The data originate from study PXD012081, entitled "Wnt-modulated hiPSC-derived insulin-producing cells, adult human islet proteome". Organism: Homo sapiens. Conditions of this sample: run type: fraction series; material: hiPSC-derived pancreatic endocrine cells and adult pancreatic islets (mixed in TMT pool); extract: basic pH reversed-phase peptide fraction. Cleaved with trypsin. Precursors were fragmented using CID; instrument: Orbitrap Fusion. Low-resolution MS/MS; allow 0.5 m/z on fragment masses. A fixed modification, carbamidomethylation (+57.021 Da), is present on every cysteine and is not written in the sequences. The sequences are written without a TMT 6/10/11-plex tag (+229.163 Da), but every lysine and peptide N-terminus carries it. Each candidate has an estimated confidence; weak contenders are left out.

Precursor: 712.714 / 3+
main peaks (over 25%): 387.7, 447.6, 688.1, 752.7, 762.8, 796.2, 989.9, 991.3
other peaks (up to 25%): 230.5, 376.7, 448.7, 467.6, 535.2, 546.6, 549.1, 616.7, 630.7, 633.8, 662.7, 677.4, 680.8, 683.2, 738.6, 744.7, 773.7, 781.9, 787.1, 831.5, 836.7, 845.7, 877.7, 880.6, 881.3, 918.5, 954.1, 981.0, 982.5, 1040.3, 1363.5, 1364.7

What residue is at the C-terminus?
K, lysine.

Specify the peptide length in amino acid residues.
Number of residues: 12.

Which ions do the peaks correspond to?
- y(1), 376.7
- b(3)(2+), 387.7
- y(2), 447.6
- y(2)+i, 448.7
- b(4)(2+), 467.6
- y(3), 546.6
- b(5)(2+), 549.1
- y(4)-17, 616.7
- b(6)(2+) or a(2), 630.7
- y(4), 633.8
- b(7)(2+), 688.1
- y(5)-18, 744.7
- b(8)(2+), 752.7
- y(5), 762.8
- b(3), 773.7
- b(9)-18(2+), 787.1
- b(9)(2+), 796.2
- b(10)-18(2+), 836.7
- b(10)(2+), 845.7
- y(6), 877.7
- b(11)(2+), 881.3
- y(11)(2+), 918.5

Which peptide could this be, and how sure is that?
AKDCYYDESVAK
Match confidence: 99%

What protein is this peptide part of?
Laminin subunit alpha-1 (LAMA1, P25391), residues 333 to 344.

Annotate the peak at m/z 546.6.
Assignment for m/z 546.6: y(3), i.e. the last 3 residues (VAK), charge 1+.

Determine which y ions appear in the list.
y1, y2, y3, y4, y5, y6 and y11.

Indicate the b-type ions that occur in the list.
b3, b4, b5, b7, b8, b9, b10 and b11.